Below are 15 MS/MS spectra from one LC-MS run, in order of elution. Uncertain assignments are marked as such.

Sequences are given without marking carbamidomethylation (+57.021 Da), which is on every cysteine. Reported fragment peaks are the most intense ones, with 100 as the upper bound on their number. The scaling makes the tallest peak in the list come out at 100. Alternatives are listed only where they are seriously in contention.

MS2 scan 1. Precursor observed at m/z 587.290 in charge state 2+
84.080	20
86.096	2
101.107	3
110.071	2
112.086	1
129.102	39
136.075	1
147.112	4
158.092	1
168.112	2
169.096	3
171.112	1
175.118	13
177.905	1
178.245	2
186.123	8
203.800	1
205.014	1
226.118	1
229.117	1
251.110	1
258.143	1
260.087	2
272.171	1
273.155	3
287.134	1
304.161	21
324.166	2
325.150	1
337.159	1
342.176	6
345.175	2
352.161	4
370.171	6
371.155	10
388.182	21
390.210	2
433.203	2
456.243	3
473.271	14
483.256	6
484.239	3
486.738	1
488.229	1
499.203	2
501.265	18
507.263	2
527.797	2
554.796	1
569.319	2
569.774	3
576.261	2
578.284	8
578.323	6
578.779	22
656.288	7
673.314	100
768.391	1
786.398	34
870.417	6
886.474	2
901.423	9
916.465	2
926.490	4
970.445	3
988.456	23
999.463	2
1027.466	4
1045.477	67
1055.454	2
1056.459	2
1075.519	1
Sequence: KGSDIPE(me)EER (prob. 85%) or KGSDIPEE(me)ER (prob. 5%)
The fragments leave the site open.
Fragment assignments, assuming the first: 175.118 is y1, 304.161 is y2, 433.203 is y3, 576.261 is y4, 673.314 is y5, 337.159 is y5^2+, 786.398 is y6, 901.423 is y7, 988.456 is y8, 1045.477 is y9, 186.123 is b2, 273.155 is b3, 388.182 is b4, 501.265 is b5, 870.417 is b8, 999.463 is b9, 158.092 is y1-17, 287.134 is y2-17, 656.288 is y5-17, 768.391 is y6-18, 970.445 is y8-18, 1027.466 is y9-18, 168.112 is b2-18, 169.096 is b2-17, 370.171 is b4-18, 371.155 is b4-17, 483.256 is b5-18, 484.239 is b5-17, 101.107 is a1, 473.271 is a5, 578.284 is precursor-18^2+, 578.779 is precursor-17^2+, 229.117 is internal DI, 260.087 is internal GSD, 499.203 is internal PE(me)EE, 84.080 is Imm-K-17, 86.096 is Imm-L/I, 112.086 is Imm-R-17

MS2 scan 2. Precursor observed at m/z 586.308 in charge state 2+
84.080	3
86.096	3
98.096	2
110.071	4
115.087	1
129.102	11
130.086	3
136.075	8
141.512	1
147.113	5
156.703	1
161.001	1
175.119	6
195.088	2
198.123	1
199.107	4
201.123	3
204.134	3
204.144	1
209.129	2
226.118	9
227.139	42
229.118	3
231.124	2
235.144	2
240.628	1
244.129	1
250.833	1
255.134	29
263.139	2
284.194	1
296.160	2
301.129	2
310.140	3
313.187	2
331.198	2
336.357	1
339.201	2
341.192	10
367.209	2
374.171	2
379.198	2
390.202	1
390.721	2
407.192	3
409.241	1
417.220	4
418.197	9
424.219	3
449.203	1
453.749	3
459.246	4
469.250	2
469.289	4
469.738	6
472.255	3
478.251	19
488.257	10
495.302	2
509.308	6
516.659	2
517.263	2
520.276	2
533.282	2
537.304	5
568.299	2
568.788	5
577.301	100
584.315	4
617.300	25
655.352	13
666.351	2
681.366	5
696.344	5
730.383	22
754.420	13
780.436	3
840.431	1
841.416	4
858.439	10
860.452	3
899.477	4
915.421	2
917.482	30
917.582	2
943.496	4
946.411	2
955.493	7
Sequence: (+26)-EVYVADKHGK (prob. 85%) or another sequence or form (prob. 15%)
Fragment assignments: 147.113 is y1, 204.134 is y2, 341.192 is y3, 469.289 is y4, 584.315 is y5, 655.352 is y6, 754.420 is y7, 917.482 is y8, 459.246 is y8^2+, 255.134 is b2, 418.197 is b3, 517.263 is b4, 129.102 is y1-18, 130.086 is y1-17, 899.477 is y8-18, 227.139 is a2, 390.202 is a3, 577.301 is precursor-18^2+, 195.088 is internal HG, 235.144 is internal VY-28, 244.129 is internal DK, 263.139 is internal VY, 449.203 is internal YVAD, 84.080 is Imm-K-17, 110.071 is Imm-H, 136.075 is Imm-Y

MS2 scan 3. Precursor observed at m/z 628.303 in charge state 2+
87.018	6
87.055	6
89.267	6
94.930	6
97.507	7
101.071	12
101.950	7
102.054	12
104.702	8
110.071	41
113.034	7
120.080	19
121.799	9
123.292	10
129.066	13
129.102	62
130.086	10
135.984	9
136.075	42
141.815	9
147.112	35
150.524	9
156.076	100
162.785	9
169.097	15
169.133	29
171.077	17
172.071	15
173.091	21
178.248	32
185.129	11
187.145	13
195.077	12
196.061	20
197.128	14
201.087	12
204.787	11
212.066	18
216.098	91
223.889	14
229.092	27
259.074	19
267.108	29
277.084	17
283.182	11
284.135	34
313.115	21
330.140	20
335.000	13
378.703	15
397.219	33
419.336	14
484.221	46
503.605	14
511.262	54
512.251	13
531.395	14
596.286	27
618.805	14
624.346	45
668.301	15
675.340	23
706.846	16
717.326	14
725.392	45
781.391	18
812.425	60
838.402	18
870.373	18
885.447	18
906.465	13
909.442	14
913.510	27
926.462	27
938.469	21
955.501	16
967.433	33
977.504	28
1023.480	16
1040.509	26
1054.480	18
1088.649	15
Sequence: TNNNSTLNLQH (prob. 99%)
Fragment assignments: 156.076 is y1, 284.135 is y2, 397.219 is y3, 511.262 is y4, 624.346 is y5, 725.392 is y6, 812.425 is y7, 926.462 is y8, 1040.509 is y9, 216.098 is b2, 330.140 is b3, 267.108 is y2-17, 909.442 is y8-17, 1023.480 is y9-17, 512.251 is y9-17^2+, 313.115 is b3-17, 87.055 is Imm-N, 101.071 is Imm-Q, 110.071 is Imm-H

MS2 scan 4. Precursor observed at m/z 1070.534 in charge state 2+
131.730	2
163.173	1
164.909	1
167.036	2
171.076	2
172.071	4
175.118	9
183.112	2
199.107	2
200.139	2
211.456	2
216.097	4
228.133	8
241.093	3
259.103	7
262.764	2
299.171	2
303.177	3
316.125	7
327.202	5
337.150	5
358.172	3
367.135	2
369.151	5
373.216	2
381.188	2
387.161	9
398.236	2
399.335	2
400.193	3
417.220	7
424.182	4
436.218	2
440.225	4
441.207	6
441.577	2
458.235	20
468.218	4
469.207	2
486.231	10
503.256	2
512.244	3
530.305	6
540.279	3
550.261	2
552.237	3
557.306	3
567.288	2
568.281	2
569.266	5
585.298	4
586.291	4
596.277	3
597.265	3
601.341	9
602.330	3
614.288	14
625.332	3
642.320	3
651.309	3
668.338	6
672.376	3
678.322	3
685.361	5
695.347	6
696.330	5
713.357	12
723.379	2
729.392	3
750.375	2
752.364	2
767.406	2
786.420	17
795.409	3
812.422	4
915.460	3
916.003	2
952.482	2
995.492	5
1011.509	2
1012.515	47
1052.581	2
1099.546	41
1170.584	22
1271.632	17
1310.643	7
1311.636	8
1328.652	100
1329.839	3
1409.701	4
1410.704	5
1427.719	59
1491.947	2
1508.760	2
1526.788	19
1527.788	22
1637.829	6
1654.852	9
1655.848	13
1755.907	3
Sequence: no peptide assigned

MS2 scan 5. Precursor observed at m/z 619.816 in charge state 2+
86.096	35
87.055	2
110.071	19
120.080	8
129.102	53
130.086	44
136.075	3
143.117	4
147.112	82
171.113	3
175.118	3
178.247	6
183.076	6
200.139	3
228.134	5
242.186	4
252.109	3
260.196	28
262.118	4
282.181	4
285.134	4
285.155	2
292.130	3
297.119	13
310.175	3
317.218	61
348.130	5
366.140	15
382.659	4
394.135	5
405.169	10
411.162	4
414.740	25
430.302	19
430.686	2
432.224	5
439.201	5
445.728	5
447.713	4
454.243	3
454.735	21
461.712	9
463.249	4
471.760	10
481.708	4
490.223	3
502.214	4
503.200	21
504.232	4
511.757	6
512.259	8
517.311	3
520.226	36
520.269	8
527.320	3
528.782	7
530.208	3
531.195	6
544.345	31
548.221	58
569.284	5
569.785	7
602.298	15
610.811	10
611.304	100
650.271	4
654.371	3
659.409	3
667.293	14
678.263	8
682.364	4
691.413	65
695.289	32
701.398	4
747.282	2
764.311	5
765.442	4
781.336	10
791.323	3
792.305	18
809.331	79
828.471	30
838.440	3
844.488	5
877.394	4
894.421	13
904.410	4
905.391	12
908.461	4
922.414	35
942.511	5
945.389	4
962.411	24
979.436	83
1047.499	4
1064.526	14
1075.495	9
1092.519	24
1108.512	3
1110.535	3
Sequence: (pyro)-EANNHFNIGLK (prob. 75%) or another sequence or form (prob. 25%)
Fragment assignments: 147.112 is y1, 260.196 is y2, 317.218 is y3, 430.302 is y4, 544.345 is y5, 691.413 is y6, 828.471 is y7, 414.740 is y7^2+, 942.511 is y8, 471.760 is y8^2+, 528.782 is y9^2+, 183.076 is b2, 297.119 is b3, 411.162 is b4, 548.221 is b5, 695.289 is b6, 809.331 is b7, 405.169 is b7^2+, 922.414 is b8, 461.712 is b8^2+, 979.436 is b9, 490.223 is b9^2+, 1092.519 is b10, 129.102 is y1-18, 130.086 is y1-17, 242.186 is y2-18, 527.320 is y5-17, 463.249 is y8-17^2+, 520.269 is y9-17^2+, 394.135 is b4-17, 530.208 is b5-18, 531.195 is b5-17, 678.263 is b6-17, 791.323 is b7-18, 792.305 is b7-17, 904.410 is b8-18, 905.391 is b8-17, 962.411 is b9-17, 481.708 is b9-17^2+, 1075.495 is b10-17, 520.226 is a5, 667.293 is a6, 781.336 is a7, 894.421 is a8, 1064.526 is a10, 610.811 is precursor-18^2+, 611.304 is precursor-17^2+, 143.117 is internal IG-28, 171.113 is internal IG, 200.139 is internal NI-28, 228.134 is internal NI, 252.109 is internal NH, 262.118 is internal FN, 285.134 is internal HF, 285.155 is internal NIG, 432.224 is internal FNIG, 512.259 is internal HFNI, 86.096 is Imm-L/I, 87.055 is Imm-N, 110.071 is Imm-H, 120.080 is Imm-F

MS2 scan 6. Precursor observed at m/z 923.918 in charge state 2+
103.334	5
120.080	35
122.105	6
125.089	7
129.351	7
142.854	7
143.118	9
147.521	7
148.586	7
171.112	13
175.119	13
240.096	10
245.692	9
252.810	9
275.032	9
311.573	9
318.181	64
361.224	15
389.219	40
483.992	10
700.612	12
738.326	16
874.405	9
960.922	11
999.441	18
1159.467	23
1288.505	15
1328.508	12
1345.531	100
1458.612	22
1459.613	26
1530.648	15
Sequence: GLFAIGECNFSD(-h2o)HGANR (prob. 55%) or GLFAIGECNFS(-h2o)DHGANR (prob. 30%) or another sequence or form (prob. 15%)
The fragments leave the site open.
Fragment assignments, assuming the first: 175.119 is y1, 738.326 is y7, 999.441 is y9, 1159.467 is y10, 1288.505 is y11, 1345.531 is y12, 1458.612 is y13, 171.112 is b2, 318.181 is b3, 389.219 is b4, 1328.508 is y12-17, 143.118 is a2, 361.224 is a4, 120.080 is Imm-F, 1459.613 is y13 M+1

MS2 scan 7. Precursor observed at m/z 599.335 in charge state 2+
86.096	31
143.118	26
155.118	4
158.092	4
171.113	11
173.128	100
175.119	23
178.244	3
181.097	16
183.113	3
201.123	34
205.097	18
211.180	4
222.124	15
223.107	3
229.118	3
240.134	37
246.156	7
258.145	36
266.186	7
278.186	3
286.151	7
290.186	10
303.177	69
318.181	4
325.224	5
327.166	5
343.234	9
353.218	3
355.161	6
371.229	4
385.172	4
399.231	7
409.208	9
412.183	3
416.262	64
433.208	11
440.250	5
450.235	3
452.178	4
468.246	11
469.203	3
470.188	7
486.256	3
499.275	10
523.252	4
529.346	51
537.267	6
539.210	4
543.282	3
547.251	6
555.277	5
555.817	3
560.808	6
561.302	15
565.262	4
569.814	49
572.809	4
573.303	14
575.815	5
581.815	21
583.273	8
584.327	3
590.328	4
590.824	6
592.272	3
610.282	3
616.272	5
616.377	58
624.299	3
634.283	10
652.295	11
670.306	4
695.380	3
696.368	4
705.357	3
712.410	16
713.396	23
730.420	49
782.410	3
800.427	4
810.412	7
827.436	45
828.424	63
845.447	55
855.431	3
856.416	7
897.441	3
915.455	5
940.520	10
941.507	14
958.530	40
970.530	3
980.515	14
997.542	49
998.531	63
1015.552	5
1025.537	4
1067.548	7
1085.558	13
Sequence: SLGID(-h2o)NSLLGAR (prob. 90%)
Fragment assignments: 175.119 is y1, 246.156 is y2, 303.177 is y3, 416.262 is y4, 529.346 is y5, 616.377 is y6, 730.420 is y7, 827.436 is y8, 940.520 is y9, 997.542 is y10, 499.275 is y10^2+, 555.817 is y11^2+, 201.123 is b2, 258.145 is b3, 371.229 is b4, 468.246 is b5, 782.410 is b8, 158.092 is y1-17, 286.151 is y3-17, 399.231 is y4-17, 712.410 is y7-18, 713.396 is y7-17, 810.412 is y8-17, 980.515 is y10-17, 183.113 is b2-18, 240.134 is b3-18, 353.218 is b4-18, 450.235 is b5-18, 565.262 is b6-17, 652.295 is b7-17, 173.128 is a2, 343.234 is a4, 440.250 is a5, 590.328 is precursor-18^2+, 590.824 is precursor-17^2+, 143.118 is internal LG-28, 171.113 is internal LG, 412.183 is internal ID(-h2o)NS, 86.096 is Imm-L/I

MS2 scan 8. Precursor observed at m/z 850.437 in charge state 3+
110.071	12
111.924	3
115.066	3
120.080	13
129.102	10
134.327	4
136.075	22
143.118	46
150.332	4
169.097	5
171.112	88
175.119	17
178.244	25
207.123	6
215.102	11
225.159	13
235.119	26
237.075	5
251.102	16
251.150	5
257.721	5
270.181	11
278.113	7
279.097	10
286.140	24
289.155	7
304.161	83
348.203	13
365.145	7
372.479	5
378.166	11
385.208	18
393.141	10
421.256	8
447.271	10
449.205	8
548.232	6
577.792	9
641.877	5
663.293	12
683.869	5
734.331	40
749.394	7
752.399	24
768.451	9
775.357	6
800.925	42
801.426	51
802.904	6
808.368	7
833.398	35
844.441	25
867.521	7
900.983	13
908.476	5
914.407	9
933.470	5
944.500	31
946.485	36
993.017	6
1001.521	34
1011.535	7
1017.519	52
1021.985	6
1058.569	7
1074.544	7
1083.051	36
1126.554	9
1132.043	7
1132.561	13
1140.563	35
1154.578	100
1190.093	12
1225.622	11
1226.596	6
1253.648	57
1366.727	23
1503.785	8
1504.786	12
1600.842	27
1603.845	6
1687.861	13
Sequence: VAVDYNSLSPHLVHALVATE(me)DER (prob. 60%) or VAVDYNSLSPHLVHALVATED(me)ER (prob. 15%) or another sequence or form (prob. 25%)
The fragments leave the site open.
Fragment assignments, assuming the first: 175.119 is y1, 304.161 is y2, 663.293 is y5, 734.331 is y6, 833.398 is y7, 946.485 is y8, 1017.519 is y9, 1154.578 is y10, 577.792 is y10^2+, 1253.648 is y11, 1366.727 is y12, 683.869 is y12^2+, 1503.785 is y13, 752.399 is y13^2+, 1600.842 is y14, 800.925 is y14^2+, 1687.861 is y15, 844.441 is y15^2+, 900.983 is y16^2+, 944.500 is y17^2+, 1001.521 is y18^2+, 1083.051 is y19^2+, 1140.563 is y20^2+, 1190.093 is y21^2+, 1225.622 is y22^2+, 171.112 is b2, 270.181 is b3, 385.208 is b4, 1074.544 is y19-17^2+, 1132.043 is y20-17^2+, 143.118 is a2, 207.123 is internal PH-28, 215.102 is internal VD, 235.119 is internal PH, 251.102 is internal DY-28, 251.150 is internal HL, 278.113 is internal YN, 279.097 is internal DY, 286.140 is internal AVD, 348.203 is internal PHL, 365.145 is internal YNS, 378.166 is internal VDY, 393.141 is internal DYN, 421.256 is internal LVHA, 447.271 is internal PHLV, 449.205 is internal AVDY, 110.071 is Imm-H, 136.075 is Imm-Y, 801.426 is y14^2+ M+1, 1504.786 is y13 M+1

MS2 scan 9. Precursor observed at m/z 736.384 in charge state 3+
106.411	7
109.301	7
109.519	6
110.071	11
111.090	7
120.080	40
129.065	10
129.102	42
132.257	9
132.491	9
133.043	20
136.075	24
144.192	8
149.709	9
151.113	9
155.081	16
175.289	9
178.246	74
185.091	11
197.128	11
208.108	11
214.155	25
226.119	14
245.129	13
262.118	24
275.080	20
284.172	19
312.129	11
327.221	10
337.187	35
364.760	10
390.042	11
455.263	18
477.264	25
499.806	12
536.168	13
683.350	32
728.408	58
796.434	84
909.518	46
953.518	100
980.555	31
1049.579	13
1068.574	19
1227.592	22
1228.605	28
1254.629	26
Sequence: QPGVAT(-h2o)FILACNPGAPFSLHK (prob. 30%) or another sequence or form (prob. 70%)
Fragment assignments: 284.172 is y2, 728.408 is y6, 953.518 is y9, 477.264 is y9^2+, 1227.592 is y11, 226.119 is b2, 683.350 is b7, 796.434 is b8, 909.518 is b9, 980.555 is b10, 1254.629 is b12, 129.102 is y1-18, 208.108 is b2-18, 129.065 is internal GA, 155.081 is internal PG, 245.129 is internal PF, 275.080 is internal CN, 110.071 is Imm-H, 120.080 is Imm-F, 133.043 is Imm-C(cam), 1228.605 is y11 M+1

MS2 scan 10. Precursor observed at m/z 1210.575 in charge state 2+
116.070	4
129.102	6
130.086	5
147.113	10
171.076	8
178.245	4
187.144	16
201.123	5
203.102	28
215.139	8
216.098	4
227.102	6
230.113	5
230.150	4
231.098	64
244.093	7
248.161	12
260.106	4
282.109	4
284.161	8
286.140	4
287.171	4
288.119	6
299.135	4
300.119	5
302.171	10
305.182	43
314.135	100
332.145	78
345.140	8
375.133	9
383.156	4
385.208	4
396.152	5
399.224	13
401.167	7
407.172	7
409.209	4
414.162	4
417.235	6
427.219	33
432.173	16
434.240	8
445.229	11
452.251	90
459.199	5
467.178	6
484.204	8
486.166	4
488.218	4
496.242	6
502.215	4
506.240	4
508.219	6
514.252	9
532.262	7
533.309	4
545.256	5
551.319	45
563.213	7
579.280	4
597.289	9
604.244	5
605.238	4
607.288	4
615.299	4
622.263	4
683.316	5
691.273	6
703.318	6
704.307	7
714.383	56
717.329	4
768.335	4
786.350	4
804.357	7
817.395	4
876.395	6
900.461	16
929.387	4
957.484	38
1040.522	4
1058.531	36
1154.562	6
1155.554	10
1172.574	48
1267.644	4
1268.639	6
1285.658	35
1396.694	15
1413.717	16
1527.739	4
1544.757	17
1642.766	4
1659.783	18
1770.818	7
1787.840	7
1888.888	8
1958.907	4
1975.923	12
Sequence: SE(me)TISTQDMQLNTGWYVFGTK (prob. 90%)
Fragment assignments: 147.113 is y1, 248.161 is y2, 305.182 is y3, 452.251 is y4, 551.319 is y5, 714.383 is y6, 900.461 is y7, 957.484 is y8, 1058.531 is y9, 1172.574 is y10, 1285.658 is y11, 1413.717 is y12, 1544.757 is y13, 1659.783 is y14, 1787.840 is y15, 1888.888 is y16, 1975.923 is y17, 231.098 is b2, 332.145 is b3, 445.229 is b4, 532.262 is b5, 876.395 is b8, 129.102 is y1-18, 130.086 is y1-17, 230.150 is y2-18, 287.171 is y3-18, 434.240 is y4-18, 533.309 is y5-18, 1040.522 is y9-18, 1154.562 is y10-18, 1155.554 is y10-17, 1267.644 is y11-18, 1268.639 is y11-17, 1396.694 is y12-17, 1527.739 is y13-17, 1642.766 is y14-17, 1770.818 is y15-17, 1958.907 is y17-17, 314.135 is b3-18, 427.219 is b4-18, 514.252 is b5-18, 615.299 is b6-18, 203.102 is a2, 417.235 is a4, 187.144 is internal TI-28, 201.123 is internal IS, 215.139 is internal TI, 216.098 is internal NT, 230.113 is internal TQ, 244.093 is internal QD, 260.106 is internal MQ, 284.161 is internal TIS-18, 302.171 is internal TIS, 345.140 is internal TQD, 375.133 is internal QDM, 407.172 is internal GWY, 432.173 is internal STQD, 459.199 is internal NTGW, 488.218 is internal DMQL, 506.240 is internal GWYV, 508.219 is internal TGWY

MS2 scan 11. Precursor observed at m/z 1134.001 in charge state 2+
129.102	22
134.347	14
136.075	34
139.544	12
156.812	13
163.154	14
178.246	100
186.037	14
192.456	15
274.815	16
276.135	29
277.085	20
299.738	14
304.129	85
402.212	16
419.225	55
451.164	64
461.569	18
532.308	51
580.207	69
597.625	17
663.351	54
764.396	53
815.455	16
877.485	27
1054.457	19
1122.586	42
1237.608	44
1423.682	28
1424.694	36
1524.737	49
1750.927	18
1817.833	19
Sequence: (+26)-NYM(ox)EYTWDGSTLTMLGAGSK (prob. 85%) or another sequence or form (prob. 15%)
Fragment assignments: 419.225 is y5, 532.308 is y6, 663.351 is y7, 764.396 is y8, 877.485 is y9, 1122.586 is y12, 1237.608 is y13, 1423.682 is y14, 1524.737 is y15, 304.129 is b2, 451.164 is b3, 580.207 is b4, 129.102 is y1-18, 276.135 is a2, 277.085 is internal M(ox)E, 136.075 is Imm-Y, 1424.694 is y14 M+1

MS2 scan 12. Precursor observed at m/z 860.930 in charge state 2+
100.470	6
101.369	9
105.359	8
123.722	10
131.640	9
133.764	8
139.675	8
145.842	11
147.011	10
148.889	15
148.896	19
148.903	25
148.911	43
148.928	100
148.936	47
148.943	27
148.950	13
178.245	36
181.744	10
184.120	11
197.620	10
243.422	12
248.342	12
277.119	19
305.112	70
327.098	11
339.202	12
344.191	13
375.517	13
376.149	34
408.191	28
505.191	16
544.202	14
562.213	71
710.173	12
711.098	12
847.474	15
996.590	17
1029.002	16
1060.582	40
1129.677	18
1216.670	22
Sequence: (+26)-YDAEGVGGVLNIVM(ox)NK (prob. 40%) or another sequence or form (prob. 60%)
Fragment assignments: 408.191 is y3, 847.474 is y7, 1060.582 is y10, 1216.670 is y12, 305.112 is b2, 376.149 is b3, 505.191 is b4, 562.213 is b5, 344.191 is y3-64, 544.202 is b5-18, 277.119 is a2

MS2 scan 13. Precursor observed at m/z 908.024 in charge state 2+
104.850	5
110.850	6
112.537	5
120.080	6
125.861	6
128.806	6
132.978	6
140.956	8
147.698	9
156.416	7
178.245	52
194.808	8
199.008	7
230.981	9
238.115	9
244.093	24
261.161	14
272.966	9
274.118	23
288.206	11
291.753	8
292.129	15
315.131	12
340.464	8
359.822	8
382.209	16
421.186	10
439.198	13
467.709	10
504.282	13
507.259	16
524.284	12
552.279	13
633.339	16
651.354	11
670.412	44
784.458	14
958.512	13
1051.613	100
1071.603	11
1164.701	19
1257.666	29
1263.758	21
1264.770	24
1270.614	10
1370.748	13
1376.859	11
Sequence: FGSFIVLPGINPGLLE(me)K (prob. 35%) or another sequence or form (prob. 65%)
Fragment assignments: 670.412 is y6, 784.458 is y7, 1051.613 is y10, 1164.701 is y11, 1263.758 is y12, 1376.859 is y13, 292.129 is b3, 439.198 is b4, 552.279 is b5, 651.354 is b6, 274.118 is b3-18, 421.186 is b4-18, 633.339 is b6-18, 524.284 is a5, 261.161 is internal FI, 382.209 is internal PGIN, 120.080 is Imm-F, 1264.770 is y12 M+1

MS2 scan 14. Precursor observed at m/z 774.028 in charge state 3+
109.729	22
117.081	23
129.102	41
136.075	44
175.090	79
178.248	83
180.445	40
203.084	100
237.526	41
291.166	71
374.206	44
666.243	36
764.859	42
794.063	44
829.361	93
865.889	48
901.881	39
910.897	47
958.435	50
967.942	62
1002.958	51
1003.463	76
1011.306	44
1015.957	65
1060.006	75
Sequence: MALALYPVSMQQIMDIADSGK + a calcium ion in place of two protons (+37.947 Da) (site open) (prob. 40%) or another sequence or form (prob. 60%)
Fragment assignments: 291.166 is y3, 829.361 is y15^2+, 910.897 is y16^2+, 1002.958 is y18^2+, 203.084 is b2, 129.102 is y1-18, 958.435 is y17-18^2+, 175.090 is a2, 374.206 is internal LYP, 136.075 is Imm-Y, 1003.463 is y18^2+ M+1

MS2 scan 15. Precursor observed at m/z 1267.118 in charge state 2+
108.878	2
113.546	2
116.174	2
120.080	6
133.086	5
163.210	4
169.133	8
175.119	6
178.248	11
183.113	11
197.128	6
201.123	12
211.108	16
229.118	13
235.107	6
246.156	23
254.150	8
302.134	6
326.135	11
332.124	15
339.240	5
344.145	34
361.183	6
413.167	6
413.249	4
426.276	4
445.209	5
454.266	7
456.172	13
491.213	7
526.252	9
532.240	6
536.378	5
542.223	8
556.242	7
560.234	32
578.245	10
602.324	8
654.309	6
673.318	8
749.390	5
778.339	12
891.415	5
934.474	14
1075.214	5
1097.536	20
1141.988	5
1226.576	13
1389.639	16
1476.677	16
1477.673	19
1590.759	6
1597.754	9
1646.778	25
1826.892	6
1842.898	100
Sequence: (ac)-SVDFSIPVGLSYEYANFQLDAR (prob. 90%)
Fragment assignments: 175.119 is y1, 246.156 is y2, 361.183 is y3, 602.324 is y5, 749.390 is y6, 934.474 is y8, 1097.536 is y9, 1226.576 is y10, 1389.639 is y11, 1476.677 is y12, 1646.778 is y14, 1842.898 is y16, 229.118 is b2, 344.145 is b3, 491.213 is b4, 578.245 is b5, 211.108 is b2-18, 326.135 is b3-18, 560.234 is b5-18, 673.318 is b6-18, 201.123 is a2, 169.133 is internal PV-28, 197.128 is internal PV, 235.107 is internal FS, 254.150 is internal PVG, 454.266 is internal PVGLS, 120.080 is Imm-F, 1477.673 is y12 M+1

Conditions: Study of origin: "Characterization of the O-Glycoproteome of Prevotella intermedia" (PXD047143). The sample material stems from Prevotella intermedia ATCC 25611 = DSM 20706. Experimental condition: strain: ATCC 25611. Digestion enzyme: trypsin. The data come from Orbitrap Fusion Lumos.